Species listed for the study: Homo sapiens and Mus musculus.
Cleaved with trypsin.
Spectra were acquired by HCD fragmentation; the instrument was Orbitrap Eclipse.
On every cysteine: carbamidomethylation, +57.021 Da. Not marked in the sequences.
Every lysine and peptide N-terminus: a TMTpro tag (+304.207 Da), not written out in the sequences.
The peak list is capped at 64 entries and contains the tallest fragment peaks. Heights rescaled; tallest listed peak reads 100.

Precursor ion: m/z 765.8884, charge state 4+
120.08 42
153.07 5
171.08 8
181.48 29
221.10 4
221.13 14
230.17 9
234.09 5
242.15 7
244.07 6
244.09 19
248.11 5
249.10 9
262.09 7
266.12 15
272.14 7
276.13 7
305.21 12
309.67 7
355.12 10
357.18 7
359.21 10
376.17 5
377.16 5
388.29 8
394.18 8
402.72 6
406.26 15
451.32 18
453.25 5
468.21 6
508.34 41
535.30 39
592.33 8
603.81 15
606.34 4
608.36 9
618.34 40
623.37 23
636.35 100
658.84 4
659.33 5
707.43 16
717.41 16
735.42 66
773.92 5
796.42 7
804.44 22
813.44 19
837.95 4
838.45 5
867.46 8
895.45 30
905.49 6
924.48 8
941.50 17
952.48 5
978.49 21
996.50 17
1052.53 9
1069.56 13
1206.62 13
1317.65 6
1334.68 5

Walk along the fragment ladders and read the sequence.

The precursor ion at m/z 765.8884 carries charge 4+, so its neutral mass is 3059.524 Da.

y-ion ladder, read starting at the C-terminus, from H2O plus a proton (19.018):
y1 451.32: +432.30 = K(+304.21)
y2 508.34: +57.02 = G
y3 623.37: +115.03 = D
y4 813.44: +190.07 = W(+3.99)
y5 941.50: +128.06 = Q
y6 1069.56: +128.06 = Q
y7 1206.62: +137.06 = H
y8 1334.68: +128.06 = Q
From the last y ion to the intact peptide (MH+): 1725.85 = a gap, not read here

Stepping through the b ions from the N-terminus, beginning from a proton (1.007):
b1 406.26: +405.25 = T with the terminal +304.21
b2 535.30: +129.04 = E
b3 636.35: +101.05 = T
b4 735.42: +99.07 = V
b5 895.45: +160.03 = C(+57.02)
b6 996.50: +101.05 = T

Across the two ladders, b 996.50 to the complement of y 1334.68: 730.36 = a gap, not read here

From these steps alone: TETVCT<gap 730.36>QHQQW[Trp->Kynurenin]DGK.

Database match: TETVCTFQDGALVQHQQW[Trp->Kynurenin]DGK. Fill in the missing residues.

FQDGALV accounts for the 730.36 gap (calc. 730.365).
The peptide's calculated mass is 3059.527 Da.

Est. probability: 90%
Assignments:
mz,ion
451.32,y1+
508.34,y2+
623.37,y3+
813.44,y4+
941.50,y5+
1069.56,y6+
1206.62,y7+
603.81,y7++
1334.68,y8+
773.92,y10++
837.95,y12++
406.26,b1+
535.30,b2+
636.35,b3+
735.42,b4+
895.45,b5+
996.50,b6+
606.34,y3-NH3+
796.42,y4-NH3+
924.48,y5-NH3+
1052.53,y6-NH3+
1317.65,y8-NH3+
658.84,y8-H2O++
659.33,y8-NH3++
618.34,b3-H2O+
717.41,b4-H2O+
978.49,b6-H2O+
608.36,a3+
707.43,a4+
867.46,a5+
234.09,internal CT-CO
242.15,internal GAL
244.07,internal CT-H2O
244.09,internal QD
262.09,internal CT
266.12,internal QH
276.13,internal FQ
357.18,internal DGAL
394.18,internal QHQ
120.08,imm. F
305.21,whole tag
838.45,y12++ iso1